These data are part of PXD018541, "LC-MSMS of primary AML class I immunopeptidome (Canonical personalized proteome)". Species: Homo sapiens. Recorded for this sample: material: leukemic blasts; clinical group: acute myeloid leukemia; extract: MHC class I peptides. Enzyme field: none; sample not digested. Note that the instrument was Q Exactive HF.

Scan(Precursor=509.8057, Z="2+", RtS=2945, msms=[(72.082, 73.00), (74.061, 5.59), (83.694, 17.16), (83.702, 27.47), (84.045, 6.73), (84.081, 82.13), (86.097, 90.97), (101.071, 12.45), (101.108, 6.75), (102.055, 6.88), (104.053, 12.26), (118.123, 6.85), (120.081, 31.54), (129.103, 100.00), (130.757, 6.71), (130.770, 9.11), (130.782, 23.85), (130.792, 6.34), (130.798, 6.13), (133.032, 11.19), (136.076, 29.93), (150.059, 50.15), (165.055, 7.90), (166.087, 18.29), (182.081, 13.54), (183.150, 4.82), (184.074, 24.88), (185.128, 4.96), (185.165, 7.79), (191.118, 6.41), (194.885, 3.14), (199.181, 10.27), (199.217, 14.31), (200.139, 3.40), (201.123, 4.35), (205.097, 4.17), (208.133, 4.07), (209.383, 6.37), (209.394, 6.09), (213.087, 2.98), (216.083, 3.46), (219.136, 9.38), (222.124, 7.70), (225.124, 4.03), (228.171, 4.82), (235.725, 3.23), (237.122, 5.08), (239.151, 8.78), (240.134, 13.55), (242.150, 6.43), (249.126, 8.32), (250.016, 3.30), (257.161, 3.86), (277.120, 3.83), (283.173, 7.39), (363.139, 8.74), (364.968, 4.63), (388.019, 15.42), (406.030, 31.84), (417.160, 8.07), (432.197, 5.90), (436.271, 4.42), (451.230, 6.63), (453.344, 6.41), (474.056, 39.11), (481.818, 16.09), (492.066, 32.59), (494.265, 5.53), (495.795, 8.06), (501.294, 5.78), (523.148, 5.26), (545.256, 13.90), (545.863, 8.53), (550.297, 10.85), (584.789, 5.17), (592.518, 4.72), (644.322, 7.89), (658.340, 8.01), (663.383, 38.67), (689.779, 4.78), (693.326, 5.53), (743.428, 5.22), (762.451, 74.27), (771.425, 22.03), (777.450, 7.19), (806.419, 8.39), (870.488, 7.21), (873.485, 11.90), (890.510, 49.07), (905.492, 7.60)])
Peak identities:
166.09,y1
451.23,y3
550.30,y4
663.38,y5
762.45,y6
890.51,y7
257.16,b2
277.12,y2-H2O
873.49,y7-NH3
239.15,b2-H2O
240.13,b2-NH3
101.11,a1
501.29,prec-NH3^2
72.08,Imm-V
84.05,Imm-E-H2O
84.08,Imm-K-NH3
86.10,Imm-L/I
101.07,Imm-Q
102.06,Imm-E
120.08,Imm-F
First choice: KQVIVREF
Chance of being right: 0.99
Chemical formula: C47H79N13O12; Mass error: -0.3 ppm; Cleavages seen: 6 of 7; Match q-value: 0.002; From protein: Meiosis regulator and mRNA stability factor 1 (MARF1, Q9Y4F3); Location: 1193-1200; Species: Homo sapiens; Stretches of unproven order: R6-E7